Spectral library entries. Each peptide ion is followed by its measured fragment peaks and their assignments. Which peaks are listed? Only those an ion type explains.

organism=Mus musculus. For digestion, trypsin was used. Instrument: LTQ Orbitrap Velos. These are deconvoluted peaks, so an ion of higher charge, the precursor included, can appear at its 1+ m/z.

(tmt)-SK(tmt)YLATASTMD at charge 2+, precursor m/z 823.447
{104.053, 38} "imm. M"
{205.101, 29} "TM-28 internal"
{230.171, 26} "intact tag"
{233.099, 17} "TM internal"
{265.087, 41} "y2"
{552.848, 15} "b6-18^2"
{837.531, 22} "b3"
{950.615, 69} "b4"
{1021.655, 92} "b5"
{1122.701, 100} "b6"
{1165.741, 19} "a7"
{1193.739, 98} "b7"
{1262.761, 42} "b8-18"
{1280.769, 78} "b8"
{1353.829, 21} "a9"
{1363.807, 52} "b9-18"
{1381.820, 30} "b9"
{1645.900, 35} "p"
Conf.: 99%

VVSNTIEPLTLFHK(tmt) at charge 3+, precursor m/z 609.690
{110.071, 3} "imm. H"
{120.081, 3} "imm. F"
{171.149, 94} "a2"
{187.107, 2} "VS internal"
{187.144, 9} "TI-28 internal"
{197.128, 2} "TI-18 internal"
{199.144, 31} "b2"
{202.083, 15} "SN internal"
{215.139, 6} "TI internal"
{216.098, 3} "NT internal"
{230.170, 7} "intact tag"
{243.135, 2} "IE internal"
{257.172, 5} "y2^2"
{285.119, 13} "SNT-18 internal"
{286.178, 3} "b3"
{294.180, 4} "PLT-18 internal"
{303.129, 18} "SNT internal"
{312.191, 5} "PLT internal"
{330.706, 5} "y3^2"
{344.185, 2} "TIE internal"
{376.276, 22} "y1"
{437.772, 10} "y5^2"
{501.267, 3} "b5"
{513.336, 39} "y2"
{533.837, 4} "y7-18^2"
{660.404, 37} "y3"
{714.430, 9} "y10^2"
{773.489, 12} "y4"
{814.973, 5} "y12^2"
{874.532, 20} "y5"
{987.623, 7} "y6"
{1084.673, 100} "y7"
{1195.706, 15} "y8-18"
{1196.692, 4} "y8-17"
{1213.719, 11} "y8"
{1326.795, 7} "y9"
Conf.: 99%

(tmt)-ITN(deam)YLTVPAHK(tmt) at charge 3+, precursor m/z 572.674
{110.072, 38} "imm. H"
{257.174, 40} "y2^2"
{341.219, 81} "y4^2"
{376.278, 20} "y1"
{513.337, 23} "y2"
{559.340, 22} "b3"
{584.378, 19} "y3"
{681.432, 100} "y4"
{722.399, 36} "b4"
{835.490, 32} "b5"
{918.517, 23} "b6-18"
{936.531, 57} "b6"
{1035.604, 18} "b7"
Conf.: 95%

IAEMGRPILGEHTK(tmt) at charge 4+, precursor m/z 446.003
{102.055, 5} "imm. E"
{110.072, 19} "imm. H"
{157.134, 27} "a2"
{173.093, 6} "AE-28 internal"
{185.129, 19} "b2"
{201.088, 6} "AE internal"
{230.171, 4} "intact tag"
{314.173, 2} "b3"
{363.213, 2} "y4-18^2"
{376.277, 14} "y1"
{477.325, 33} "y2"
{596.374, 4} "y3-18"
{614.384, 18} "y3"
{798.941, 2} "y12^2"
{800.448, 6} "y5"
{868.481, 1} "b8"
{913.533, 2} "y6"
{1123.673, 4} "y8"
{1319.761, 2} "y10-17"
{1336.797, 4} "y10"
{1449.825, 3} "y11-18"
{1467.835, 22} "y11"
{1578.867, 18} "y12-18"
{1596.877, 52} "y12"
{1649.903, 22} "y13-18"
{1667.914, 100} "y13"
Conf.: 99%

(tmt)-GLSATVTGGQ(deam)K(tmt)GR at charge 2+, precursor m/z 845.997
{175.122, 4} "y1"
{230.175, 20} "intact tag"
{232.146, 2} "y2"
{287.196, 11} "b1"
{372.288, 9} "a2"
{400.284, 11} "b2"
{459.314, 2} "a3"
{487.318, 12} "b3"
{530.361, 3} "a4"
{558.357, 8} "b4"
{572.384, 2} "y3-17"
{589.408, 10} "y3"
{659.405, 11} "b5"
{701.426, 2} "y4-17"
{718.456, 3} "y4"
{758.473, 6} "b6"
{832.509, 5} "y6"
{837.008, 5} "p-18^2"
{859.521, 3} "b7"
{916.534, 3} "b8"
{933.546, 12} "y7"
{1032.612, 4} "y8"
{1116.627, 2} "y9-17"
{1133.669, 5} "y9"
{1204.697, 3} "y10"
{1291.744, 9} "y11"
{1691.017, 100} "p"
Conf.: 99%

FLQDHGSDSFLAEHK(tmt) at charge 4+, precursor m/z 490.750
{101.071, 2} "imm. Q"
{102.055, 3} "imm. E"
{110.071, 10} "imm. H"
{120.081, 100} "imm. F"
{230.171, 3} "intact tag"
{233.165, 32} "a2"
{242.150, 2} "LQ internal"
{253.094, 2} "DH internal"
{261.161, 5} "b2"
{376.277, 17} "y1"
{413.753, 5} "y5^2"
{487.288, 3} "y6^2"
{513.337, 24} "y2"
{624.368, 4} "y3-18"
{642.378, 11} "y3"
{713.414, 14} "y4"
{969.413, 1} "b9-18"
{987.413, 3} "b9"
{1060.599, 3} "y7"
{1175.625, 1} "y8"
{1262.652, 2} "y9"
{1456.743, 11} "y11"
{1571.772, 10} "y12"
{1681.807, 32} "y13-18"
{1699.826, 14} "y13"
{1794.908, 2} "y14-18"
{1812.912, 26} "y14"
Conf.: 99%